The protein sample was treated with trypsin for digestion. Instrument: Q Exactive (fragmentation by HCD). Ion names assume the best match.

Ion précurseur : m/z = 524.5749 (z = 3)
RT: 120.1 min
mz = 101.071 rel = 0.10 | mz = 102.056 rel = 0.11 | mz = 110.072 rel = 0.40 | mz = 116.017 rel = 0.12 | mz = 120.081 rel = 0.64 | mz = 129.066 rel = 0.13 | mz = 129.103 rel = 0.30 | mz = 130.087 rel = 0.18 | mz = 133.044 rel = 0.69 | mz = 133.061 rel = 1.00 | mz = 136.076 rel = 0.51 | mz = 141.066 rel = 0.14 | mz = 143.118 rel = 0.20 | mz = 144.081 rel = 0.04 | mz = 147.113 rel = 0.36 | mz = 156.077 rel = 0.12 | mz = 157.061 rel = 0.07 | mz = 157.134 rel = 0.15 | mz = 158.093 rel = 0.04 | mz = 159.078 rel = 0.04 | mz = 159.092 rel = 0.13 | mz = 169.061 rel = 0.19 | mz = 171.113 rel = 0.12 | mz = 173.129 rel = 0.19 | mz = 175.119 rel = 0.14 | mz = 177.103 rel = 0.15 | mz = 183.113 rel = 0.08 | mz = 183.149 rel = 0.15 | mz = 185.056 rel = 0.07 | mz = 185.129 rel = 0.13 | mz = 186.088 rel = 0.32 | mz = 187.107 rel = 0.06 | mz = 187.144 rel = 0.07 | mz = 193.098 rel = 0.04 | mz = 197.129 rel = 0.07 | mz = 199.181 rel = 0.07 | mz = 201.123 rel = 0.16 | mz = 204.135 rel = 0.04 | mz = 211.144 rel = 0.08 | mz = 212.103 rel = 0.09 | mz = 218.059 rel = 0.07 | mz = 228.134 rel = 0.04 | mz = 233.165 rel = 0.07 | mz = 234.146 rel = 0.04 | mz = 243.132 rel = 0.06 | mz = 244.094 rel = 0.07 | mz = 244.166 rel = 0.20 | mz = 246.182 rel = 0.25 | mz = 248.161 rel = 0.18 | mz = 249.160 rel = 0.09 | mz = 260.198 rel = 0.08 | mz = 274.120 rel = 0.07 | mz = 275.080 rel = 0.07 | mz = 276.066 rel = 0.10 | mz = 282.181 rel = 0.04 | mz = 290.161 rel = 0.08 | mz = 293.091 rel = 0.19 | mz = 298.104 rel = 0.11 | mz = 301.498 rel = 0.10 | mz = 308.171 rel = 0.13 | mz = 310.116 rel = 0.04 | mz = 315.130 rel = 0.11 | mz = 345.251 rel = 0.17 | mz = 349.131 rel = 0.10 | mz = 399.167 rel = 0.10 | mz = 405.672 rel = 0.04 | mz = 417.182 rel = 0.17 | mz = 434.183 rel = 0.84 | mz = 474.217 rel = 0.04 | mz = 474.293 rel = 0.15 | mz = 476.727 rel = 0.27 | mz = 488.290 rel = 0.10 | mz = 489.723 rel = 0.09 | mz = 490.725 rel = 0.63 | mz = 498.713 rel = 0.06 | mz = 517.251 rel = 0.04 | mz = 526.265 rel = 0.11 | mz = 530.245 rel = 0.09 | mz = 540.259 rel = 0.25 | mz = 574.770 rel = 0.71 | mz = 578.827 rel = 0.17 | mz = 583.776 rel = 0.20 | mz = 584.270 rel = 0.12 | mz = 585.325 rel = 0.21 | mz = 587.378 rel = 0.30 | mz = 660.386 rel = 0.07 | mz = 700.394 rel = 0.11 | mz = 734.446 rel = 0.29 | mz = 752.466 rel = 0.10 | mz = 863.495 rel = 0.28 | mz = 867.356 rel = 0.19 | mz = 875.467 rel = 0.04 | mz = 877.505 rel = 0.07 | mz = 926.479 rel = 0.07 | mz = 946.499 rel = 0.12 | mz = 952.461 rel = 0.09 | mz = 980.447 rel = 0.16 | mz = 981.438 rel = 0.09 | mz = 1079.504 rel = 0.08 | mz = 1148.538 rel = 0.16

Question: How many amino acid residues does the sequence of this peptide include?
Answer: 13 residues.

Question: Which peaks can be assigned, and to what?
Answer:
y1 +N	133.061
y2 +C[Carbamidomethyl]	293.091
b2 +GI	171.113
b3 +H	308.171
b7	867.356
b7(2+)	434.183
b8 +L	980.447
b8(2+)	490.725
b9 +V	1079.504
b9(2+)	540.259
b10(2+) +S	583.776
y2-H2O	275.080
y2-NH3	276.066
b3-H2O	290.161
b10-H2O	1148.538
b10-H2O(2+)	574.770
a2	143.118
imm(H)	110.072
imm(F)	120.081
imm(C(cam))	133.044

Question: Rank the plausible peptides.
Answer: GIHFC[Carbamidomethyl]HDLVSLC[Carbamidomethyl]N, probability 99%

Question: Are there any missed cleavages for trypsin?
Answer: Zero.

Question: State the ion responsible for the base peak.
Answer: m/z 133.061 represents y1, namely the last residue (N), charge 1+.